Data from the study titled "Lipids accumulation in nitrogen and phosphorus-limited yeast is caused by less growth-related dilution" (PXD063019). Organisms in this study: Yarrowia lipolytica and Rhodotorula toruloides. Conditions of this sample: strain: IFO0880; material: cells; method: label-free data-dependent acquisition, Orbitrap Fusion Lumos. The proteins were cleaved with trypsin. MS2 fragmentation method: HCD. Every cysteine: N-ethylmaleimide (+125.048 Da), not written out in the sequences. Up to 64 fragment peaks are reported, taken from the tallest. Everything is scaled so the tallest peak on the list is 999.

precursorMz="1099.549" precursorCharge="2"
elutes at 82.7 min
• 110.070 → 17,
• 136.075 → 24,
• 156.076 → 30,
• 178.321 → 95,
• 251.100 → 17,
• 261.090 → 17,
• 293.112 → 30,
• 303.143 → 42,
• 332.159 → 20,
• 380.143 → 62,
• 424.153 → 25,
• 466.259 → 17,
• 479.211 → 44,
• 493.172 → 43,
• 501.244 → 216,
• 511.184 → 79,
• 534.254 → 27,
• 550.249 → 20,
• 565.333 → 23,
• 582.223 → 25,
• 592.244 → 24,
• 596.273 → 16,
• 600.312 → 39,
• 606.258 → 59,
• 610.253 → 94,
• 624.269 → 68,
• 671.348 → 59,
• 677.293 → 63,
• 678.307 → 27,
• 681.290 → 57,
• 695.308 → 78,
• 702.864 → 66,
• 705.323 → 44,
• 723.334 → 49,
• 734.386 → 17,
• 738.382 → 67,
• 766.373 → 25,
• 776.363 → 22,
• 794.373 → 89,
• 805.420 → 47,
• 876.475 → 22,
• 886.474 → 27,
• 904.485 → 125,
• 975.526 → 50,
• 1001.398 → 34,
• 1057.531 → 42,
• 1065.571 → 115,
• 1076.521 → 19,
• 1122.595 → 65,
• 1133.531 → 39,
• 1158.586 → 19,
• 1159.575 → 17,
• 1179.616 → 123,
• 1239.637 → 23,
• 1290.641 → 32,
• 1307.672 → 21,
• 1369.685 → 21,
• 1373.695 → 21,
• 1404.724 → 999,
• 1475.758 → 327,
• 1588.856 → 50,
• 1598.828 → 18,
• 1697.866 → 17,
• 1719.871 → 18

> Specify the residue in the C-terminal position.
Phenylalanine, i.e. F.

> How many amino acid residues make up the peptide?
A total of 21 residues.

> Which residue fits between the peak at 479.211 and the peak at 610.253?
The gap comes to 131.042. The residue that fits is methionine (M), residue mass 131.040.

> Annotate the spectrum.
y(2) (303.14); y(4) (501.24); y(5) (600.31); y(6) (671.35); y(10) (1065.57); y(11) (1122.60); y(12) (1179.62); y(13) (1307.67); y(14) (1404.72); y(14)^2 (702.86); y(15) (1475.76); y(15)^2 (738.38); y(16) (1588.86); y(17) (1719.87); b(4) (479.21); b(5) (610.25); b(6) (723.33); b(7) (794.37); b(10) (1076.52); b(11) (1133.53); b(17) (1697.87); y(13)-NH3 (1290.64); b(3)-H2O (332.16); b(5)-H2O (592.24); b(6)-H2O (705.32); b(7)-H2O (776.36); a(7) (766.37); internal-SY (251.10); internal-EM (261.09); internal-YE (293.11); internal-SYE (380.14); internal-YEM (424.15); internal-SYEM (511.18); internal-PPSIAV (565.33); imm(H) (110.07); imm(Y) (136.08)

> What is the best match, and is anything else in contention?
VSYEMIAPQGGPPSIAVPTHF
Certainty: confident, 99%